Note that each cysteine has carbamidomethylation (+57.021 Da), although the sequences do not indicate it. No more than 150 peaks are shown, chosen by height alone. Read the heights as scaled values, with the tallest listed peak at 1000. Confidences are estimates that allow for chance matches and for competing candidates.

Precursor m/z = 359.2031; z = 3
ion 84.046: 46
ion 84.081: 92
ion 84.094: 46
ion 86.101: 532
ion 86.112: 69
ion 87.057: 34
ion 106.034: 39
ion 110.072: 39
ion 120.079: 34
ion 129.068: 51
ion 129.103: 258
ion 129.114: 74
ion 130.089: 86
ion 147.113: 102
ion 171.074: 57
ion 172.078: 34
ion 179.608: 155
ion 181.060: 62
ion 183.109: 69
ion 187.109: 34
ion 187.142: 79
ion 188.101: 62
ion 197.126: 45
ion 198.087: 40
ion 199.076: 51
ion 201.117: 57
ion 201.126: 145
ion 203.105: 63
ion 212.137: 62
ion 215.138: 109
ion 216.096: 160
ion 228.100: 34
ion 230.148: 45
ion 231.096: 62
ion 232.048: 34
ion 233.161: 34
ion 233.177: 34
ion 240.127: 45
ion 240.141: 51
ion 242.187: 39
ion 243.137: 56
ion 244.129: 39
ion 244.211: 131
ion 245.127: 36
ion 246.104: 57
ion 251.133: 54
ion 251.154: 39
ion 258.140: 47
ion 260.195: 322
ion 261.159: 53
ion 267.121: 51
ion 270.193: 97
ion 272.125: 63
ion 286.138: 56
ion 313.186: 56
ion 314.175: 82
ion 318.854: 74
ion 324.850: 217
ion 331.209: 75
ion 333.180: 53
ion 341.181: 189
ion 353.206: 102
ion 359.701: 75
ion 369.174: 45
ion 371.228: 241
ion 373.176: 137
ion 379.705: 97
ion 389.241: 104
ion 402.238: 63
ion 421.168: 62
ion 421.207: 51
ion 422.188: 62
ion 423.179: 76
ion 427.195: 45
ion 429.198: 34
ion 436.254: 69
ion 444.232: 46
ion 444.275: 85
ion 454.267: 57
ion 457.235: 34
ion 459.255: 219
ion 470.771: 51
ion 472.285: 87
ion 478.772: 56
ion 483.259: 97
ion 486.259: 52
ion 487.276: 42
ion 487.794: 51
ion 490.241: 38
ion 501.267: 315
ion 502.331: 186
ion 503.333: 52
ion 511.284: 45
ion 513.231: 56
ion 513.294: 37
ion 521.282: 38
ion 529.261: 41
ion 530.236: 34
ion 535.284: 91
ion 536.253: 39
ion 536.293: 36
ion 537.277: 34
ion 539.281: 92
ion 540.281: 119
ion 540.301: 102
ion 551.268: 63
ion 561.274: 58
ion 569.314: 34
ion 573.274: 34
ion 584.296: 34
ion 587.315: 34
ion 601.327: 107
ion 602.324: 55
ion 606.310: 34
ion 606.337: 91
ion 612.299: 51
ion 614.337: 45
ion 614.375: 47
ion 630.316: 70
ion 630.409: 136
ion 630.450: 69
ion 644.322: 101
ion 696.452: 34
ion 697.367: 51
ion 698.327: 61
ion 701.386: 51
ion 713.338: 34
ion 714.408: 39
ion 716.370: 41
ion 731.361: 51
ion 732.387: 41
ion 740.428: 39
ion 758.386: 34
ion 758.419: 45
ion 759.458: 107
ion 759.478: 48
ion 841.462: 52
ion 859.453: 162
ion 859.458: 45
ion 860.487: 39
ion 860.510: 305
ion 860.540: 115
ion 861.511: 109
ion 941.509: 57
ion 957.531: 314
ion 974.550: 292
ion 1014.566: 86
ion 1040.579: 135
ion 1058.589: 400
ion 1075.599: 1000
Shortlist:
#1 TNTEKLELK: 0.99
Calculated monoisotopic mass: 1074.5921 Da; Precursor mass error: -4.3 ppm; Cleavages seen: 8 of 8; Organism: Helicobacter pylori; Order taken from the database: none
Peak assignments: 84.08 is Imm-K-NH3, 129.10 is y(1)-H2O, 147.11 is y(1), 188.10 is a(2), 198.09 is b(2)-H2O, 216.10 is b(2), 242.19 is y(2)-H2O, 260.20 is y(2), 353.21 is p-H2O+++, 371.23 is y(3)-H2O, 389.24 is y(3), 478.77 is y(8)-H2O++, 502.33 is y(4), 503.33 is y(4) M+1, 630.41 is y(5), 759.46 is y(6), 860.51 is y(7), 861.51 is y(7) M+1, 957.53 is y(8)-NH3, 974.55 is y(8), 1075.60 is p

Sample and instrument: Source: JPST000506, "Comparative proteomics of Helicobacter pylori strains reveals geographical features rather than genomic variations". Cleaved with trypsin.